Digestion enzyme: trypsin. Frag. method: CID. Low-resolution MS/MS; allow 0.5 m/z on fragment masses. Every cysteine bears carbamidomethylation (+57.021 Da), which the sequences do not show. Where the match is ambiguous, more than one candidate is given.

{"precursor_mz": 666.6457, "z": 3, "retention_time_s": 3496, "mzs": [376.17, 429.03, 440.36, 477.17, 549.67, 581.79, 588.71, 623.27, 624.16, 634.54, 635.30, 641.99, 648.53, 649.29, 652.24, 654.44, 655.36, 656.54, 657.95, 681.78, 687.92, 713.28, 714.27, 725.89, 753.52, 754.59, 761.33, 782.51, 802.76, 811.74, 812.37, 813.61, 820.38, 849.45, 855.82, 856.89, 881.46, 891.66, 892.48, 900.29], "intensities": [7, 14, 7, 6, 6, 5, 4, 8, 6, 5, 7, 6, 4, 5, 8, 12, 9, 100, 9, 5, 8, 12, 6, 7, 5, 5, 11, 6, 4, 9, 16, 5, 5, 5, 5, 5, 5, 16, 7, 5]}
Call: HFNPGESSEIFEFTTQK
Confidence: very likely, 90%
Competing matches: nothing close
Formula: C90H128N22O30; Monoisotopic mass: 1996.9167 Da; Mass error: -0.7 ppm; Share of listed intensity explained: 19%; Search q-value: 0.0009
Annotated peaks: 376.17 [y3]; 429.03 [b8++]; 477.17 [y4]; 549.67 [b10++]; 623.27 [b11++]; 687.92 [b12++]; 761.33 [b13++]; 811.74 [b14++]; 900.29 [y7]